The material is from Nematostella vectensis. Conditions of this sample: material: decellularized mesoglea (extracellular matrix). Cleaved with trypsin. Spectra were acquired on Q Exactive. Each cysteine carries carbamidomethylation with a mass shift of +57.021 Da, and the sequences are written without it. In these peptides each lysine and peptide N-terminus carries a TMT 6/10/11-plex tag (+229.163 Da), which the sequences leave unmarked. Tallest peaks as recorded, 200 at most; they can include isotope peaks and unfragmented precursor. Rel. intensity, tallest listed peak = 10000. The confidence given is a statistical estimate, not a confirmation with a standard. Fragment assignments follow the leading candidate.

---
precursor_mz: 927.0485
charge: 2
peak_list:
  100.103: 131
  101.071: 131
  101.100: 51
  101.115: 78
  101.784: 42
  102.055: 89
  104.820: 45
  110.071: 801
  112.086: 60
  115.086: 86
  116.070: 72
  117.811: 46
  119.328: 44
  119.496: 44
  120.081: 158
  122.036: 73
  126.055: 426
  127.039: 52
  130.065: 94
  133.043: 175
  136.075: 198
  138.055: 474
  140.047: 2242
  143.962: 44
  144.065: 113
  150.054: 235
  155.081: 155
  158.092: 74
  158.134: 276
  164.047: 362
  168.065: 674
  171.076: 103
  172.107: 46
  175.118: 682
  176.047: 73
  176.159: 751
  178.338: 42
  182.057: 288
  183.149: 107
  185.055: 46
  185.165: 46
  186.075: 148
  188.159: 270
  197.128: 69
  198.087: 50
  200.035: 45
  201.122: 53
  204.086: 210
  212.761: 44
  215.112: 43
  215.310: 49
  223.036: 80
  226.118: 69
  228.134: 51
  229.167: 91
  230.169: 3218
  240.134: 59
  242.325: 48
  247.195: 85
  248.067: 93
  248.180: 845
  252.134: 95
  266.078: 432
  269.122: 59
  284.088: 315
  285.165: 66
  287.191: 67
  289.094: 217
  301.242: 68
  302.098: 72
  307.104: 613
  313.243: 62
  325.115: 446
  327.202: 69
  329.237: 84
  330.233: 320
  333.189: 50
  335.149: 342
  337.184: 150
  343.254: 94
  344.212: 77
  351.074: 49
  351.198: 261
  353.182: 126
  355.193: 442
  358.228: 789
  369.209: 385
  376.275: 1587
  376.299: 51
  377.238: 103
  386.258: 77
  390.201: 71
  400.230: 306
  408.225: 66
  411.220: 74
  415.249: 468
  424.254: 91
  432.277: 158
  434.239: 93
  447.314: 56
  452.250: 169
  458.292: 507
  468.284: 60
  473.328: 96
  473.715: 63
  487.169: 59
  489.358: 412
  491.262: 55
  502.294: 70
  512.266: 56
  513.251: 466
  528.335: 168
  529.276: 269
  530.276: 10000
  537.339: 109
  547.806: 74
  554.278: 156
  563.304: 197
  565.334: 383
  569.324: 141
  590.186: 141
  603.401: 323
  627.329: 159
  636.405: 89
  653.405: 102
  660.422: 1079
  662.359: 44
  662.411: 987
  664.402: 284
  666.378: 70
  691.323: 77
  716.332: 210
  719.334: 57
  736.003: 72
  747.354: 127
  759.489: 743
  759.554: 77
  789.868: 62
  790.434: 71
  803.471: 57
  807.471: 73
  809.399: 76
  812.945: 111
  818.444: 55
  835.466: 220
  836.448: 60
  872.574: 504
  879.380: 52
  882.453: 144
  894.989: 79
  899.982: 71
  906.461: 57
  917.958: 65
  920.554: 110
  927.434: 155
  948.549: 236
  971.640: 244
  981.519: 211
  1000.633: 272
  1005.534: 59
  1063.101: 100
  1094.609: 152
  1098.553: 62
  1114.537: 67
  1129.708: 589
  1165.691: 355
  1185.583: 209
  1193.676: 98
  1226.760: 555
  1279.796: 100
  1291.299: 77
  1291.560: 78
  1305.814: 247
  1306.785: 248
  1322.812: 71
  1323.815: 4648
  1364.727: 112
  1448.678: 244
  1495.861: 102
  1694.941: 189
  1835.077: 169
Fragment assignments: [(376.275, "y1 +K"), (489.358, "y2 +I"), (603.401, "y3 +N"), (660.422, "y4 +G"), (759.489, "y5 +V"), (872.574, "y6 +I"), (971.640, "y7 +V"), (1129.708, "y9 +GT"), (1226.760, "y10 +P"), (1323.815, "y11 +P"), (662.411, "y11(2+)"), (1495.861, "y13 +GD"), (358.228, "b1 +Q"), (415.249, "b2 +G"), (530.276, "b3 +D"), (627.329, "b4 +P"), (882.453, "b7 +PGT"), (981.519, "b8 +V"), (1094.609, "b9 +I"), (1193.676, "b10 +V"), (1364.727, "b12 +GN"), (528.335, "y8-NH3(2+)"), (1305.814, "y11-H2O"), (1306.785, "y11-NH3"), (653.405, "y11-H2O(2+)"), (512.266, "b3-H2O"), (513.251, "b3-NH3"), (330.233, "a1"), (155.081, "int PG"), (201.122, "int TV"), (228.134, "int NI"), (252.134, "int PPG"), (353.182, "int PPGT"), (452.250, "int PPGTV"), (468.284, "int PGTVI"), (565.334, "int PPGTVI"), (101.071, "imm Q"), (230.169, "tag ion")]
Best hit: QGDPPGTVIVGNIK (prob. 99%)
PTMs: only the fixed ones | Calculated monoisotopic mass: 1852.0824 Da | Cleavages seen: 12 of 13 | Protein: Laminin G domain-containing protein (NEMVEDRAFT_v1g205490, A7S1U8) | Location: 262-275 | Protein's organism: Nematostella vectensis | Observed mass: 1852.082 Da